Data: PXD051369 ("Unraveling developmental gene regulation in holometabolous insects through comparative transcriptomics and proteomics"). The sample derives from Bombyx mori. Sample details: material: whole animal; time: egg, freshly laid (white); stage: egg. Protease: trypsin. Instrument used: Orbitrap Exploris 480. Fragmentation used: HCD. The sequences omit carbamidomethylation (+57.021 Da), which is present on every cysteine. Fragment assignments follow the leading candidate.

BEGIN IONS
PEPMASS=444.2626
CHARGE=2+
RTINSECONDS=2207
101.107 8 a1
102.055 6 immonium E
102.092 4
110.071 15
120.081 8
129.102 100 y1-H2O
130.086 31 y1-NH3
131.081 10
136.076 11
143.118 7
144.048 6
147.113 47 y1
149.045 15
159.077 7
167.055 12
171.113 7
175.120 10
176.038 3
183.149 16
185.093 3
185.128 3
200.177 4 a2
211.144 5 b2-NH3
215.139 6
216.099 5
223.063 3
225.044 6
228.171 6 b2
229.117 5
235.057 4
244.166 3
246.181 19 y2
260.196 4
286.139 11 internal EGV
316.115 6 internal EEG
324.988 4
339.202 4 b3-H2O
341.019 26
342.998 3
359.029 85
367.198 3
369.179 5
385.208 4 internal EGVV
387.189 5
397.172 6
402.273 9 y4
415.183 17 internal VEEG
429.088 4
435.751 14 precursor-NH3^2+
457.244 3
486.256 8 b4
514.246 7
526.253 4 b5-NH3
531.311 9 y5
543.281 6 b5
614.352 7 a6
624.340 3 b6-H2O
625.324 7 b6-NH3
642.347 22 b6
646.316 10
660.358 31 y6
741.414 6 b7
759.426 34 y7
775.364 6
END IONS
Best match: KVEEGVVK
Confidence: near certain
Modifications: none
Precursor mass error: -2.0 ppm
Bonds covered: 7 of 7
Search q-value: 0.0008
Source protein: 3DE-3beta-reductase (101735876, A0A1B2G267)
Protein's organism: Bombyx mori
Peptide ends: one end was not made by the enzyme
Order not shown by the fragments: none